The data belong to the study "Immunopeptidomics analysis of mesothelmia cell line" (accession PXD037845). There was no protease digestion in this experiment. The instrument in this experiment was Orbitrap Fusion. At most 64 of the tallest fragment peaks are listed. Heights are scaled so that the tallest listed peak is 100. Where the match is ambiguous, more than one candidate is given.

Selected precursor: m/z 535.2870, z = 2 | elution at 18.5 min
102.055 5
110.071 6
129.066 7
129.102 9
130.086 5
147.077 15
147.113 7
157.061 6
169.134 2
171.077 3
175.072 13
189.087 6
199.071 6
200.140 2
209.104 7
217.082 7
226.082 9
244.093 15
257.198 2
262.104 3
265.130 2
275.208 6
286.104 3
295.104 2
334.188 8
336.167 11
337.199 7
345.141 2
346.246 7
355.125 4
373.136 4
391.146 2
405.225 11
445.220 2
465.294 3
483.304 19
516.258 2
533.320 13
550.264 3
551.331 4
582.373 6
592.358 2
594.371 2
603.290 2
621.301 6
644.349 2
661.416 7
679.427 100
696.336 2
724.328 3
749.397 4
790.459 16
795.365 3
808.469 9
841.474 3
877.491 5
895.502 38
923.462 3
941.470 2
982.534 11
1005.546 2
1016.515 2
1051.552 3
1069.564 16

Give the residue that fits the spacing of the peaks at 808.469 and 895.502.
With a residue mass of 87.032, serine (S) matches the gap of 87.033.

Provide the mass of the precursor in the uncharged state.
1068.559 Da. Working: subtract the proton mass 1.00728 from the m/z, then multiply by 2.

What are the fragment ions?
y1 +K 147.11
y2 +K 275.21
y3 +A 346.25
y4 +H 483.30
y5 +V 582.37
y6 +P 679.43
y7 +E 808.47
y8 +S 895.50
y9 +S 982.53
b2 +SS 175.07
b3 +S 262.10
b4 +E 391.15
b7 +PVH 724.33
b8 +A 795.37
b9 +K 923.46
y1-H2O 129.10
y1-NH3 130.09
y2-H2O 257.20
y4-H2O 465.29
y7-H2O 790.46
y8-H2O 877.49
b2-H2O 157.06
b3-H2O 244.09
b4-H2O 373.14
a2 147.08
a7 696.34
precursor 1069.56
internal SE-CO 189.09
internal SE-H2O 199.07
internal AK 200.14
internal HA 209.10
internal SE 217.08
internal PVH 334.19
internal HAK 337.20
internal PVHA 405.23
internal PVHAK 533.32
imm E 102.06
imm H 110.07

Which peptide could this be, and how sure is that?
SSSEPVHAKK (confident)

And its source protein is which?
Nucleolar complex protein 3 homolog (NOC3L, Q8WTT2), residues 115 to 124.